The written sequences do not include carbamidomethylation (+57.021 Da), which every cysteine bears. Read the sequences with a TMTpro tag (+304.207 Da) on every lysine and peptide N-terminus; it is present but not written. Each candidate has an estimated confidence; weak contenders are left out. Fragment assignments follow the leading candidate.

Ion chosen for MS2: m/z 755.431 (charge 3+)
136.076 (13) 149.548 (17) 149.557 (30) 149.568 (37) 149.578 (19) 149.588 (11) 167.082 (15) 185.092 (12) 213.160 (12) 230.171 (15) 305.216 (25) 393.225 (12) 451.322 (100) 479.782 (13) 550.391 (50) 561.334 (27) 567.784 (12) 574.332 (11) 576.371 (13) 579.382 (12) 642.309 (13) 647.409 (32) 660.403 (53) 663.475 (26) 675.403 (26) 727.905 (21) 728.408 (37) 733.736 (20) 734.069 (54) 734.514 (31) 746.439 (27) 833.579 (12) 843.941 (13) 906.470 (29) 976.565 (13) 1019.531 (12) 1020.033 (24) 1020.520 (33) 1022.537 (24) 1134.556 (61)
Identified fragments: y_1 +K = 451.322 | y_2 +V = 550.391 | y_3 +L = 663.475 | y_4 +A = 734.514 | y_5 +V = 833.579 | b_3 +QIE = 675.403 | b_4 +A = 746.439 | b_5 +C = 906.470 | b_7 +GG = 1020.520 | b_8 +N = 1134.556 | a_3 = 647.409 | internal PS-H2O = 167.082 | internal PS = 185.092 | internal LV = 213.160 | cleaved tag = 305.216
Leading candidate: QIEACGGNPSLVALVK
Probability: 90%
Alternative assignments: none close
Modified residues: only the fixed ones; Chemical formula: C87[13C]14H172N22[15N]4O29S; Theoretical neutral mass: 2263.2855 Da; Matched intensity: 48%; Backbone bonds with an ion: 10 of 15; Source protein: Geranylgeranyl pyrophosphate synthase (Ggps1, Q9WTN0); Precursor neutral mass: 2263.271 Da

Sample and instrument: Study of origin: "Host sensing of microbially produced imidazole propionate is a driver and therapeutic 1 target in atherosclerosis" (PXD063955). Organism of origin: Mus musculus. The digestion used trypsin. Run on Orbitrap Fusion, fragmented with HCD.